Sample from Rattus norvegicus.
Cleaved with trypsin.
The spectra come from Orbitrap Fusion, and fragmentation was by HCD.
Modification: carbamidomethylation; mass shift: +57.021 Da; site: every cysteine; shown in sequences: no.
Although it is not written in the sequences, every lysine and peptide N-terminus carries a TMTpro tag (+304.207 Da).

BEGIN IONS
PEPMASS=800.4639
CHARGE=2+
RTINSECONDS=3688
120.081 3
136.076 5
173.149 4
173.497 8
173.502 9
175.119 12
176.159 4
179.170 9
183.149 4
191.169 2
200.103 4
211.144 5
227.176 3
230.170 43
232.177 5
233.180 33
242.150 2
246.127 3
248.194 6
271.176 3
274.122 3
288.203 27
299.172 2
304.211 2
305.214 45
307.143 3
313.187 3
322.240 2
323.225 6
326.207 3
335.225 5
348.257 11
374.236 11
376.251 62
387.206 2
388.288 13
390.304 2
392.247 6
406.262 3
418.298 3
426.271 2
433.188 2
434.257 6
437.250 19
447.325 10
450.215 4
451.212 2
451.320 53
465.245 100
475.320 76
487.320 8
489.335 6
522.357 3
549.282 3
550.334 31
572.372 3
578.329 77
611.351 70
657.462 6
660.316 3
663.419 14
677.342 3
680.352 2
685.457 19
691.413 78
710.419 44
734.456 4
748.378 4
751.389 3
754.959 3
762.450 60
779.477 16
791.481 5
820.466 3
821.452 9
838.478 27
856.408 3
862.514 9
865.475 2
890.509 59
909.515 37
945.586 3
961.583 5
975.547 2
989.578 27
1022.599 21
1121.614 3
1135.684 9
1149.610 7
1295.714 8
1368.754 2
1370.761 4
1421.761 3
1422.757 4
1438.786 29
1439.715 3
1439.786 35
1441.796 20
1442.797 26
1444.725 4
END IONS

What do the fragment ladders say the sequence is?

Precursor (2+) at m/z 800.4639: neutral mass 1598.913 Da.

Stepping through the y ions from the C-terminus, beginning from water plus a proton (19.018):
y1 451.320: +432.302 = K(+304.21)
y2 611.351: +160.031 = C(+57.02)
y3 710.419: +99.068 = V
y4 838.478: +128.059 = Q
y5 909.515: +71.037 = A
y6 1022.599: +113.084 = L/I
y7 1135.684: +113.085 = L/I
Subtracting the last y ion from MH+: 464.24 = C(+57.02) with the terminal +304.21

We read the b series from the N-terminus, starting from a proton (1.007):
b1 465.245: +464.238 = C(+57.02) with the terminal +304.21
b2 578.329: +113.084 = L/I
b3 691.413: +113.084 = L/I
b4 762.450: +71.037 = A
b5 890.509: +128.059 = Q
b6 989.578: +99.069 = V
b7 1149.610: +160.032 = C(+57.02)
Going from the last b ion to the whole peptide (MH+ minus water): 432.30 = K(+304.21)

The peptide that matches is CILAQVCK, with a calculated mass of 1598.913 Da. Caveat: nothing in these steps tells L from I.

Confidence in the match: near certain, 99%
Assignments: int(AQ) = 200.103; int(IL) = 227.176; int(AQV) = 299.172; cleaved tag = 305.214; int(LAQ) = 313.187; int(ILAQ) = 426.271; a(1) = 437.250; y(1) = 451.320; b(1) = 465.245; a(2) = 550.334; b(2) = 578.329; y(2) = 611.351; a(3) = 663.419; b(3) = 691.413; y(3) = 710.419; a(4) = 734.456; b(4) = 762.450; y(4)-H2O = 820.466; y(4)-NH3 = 821.452; y(4) = 838.478; a(5) = 862.514; b(5) = 890.509; y(5) = 909.515; a(6) = 961.583; b(6) = 989.578; y(6) = 1022.599; a(7) = 1121.614; y(7) = 1135.684; b(7) = 1149.610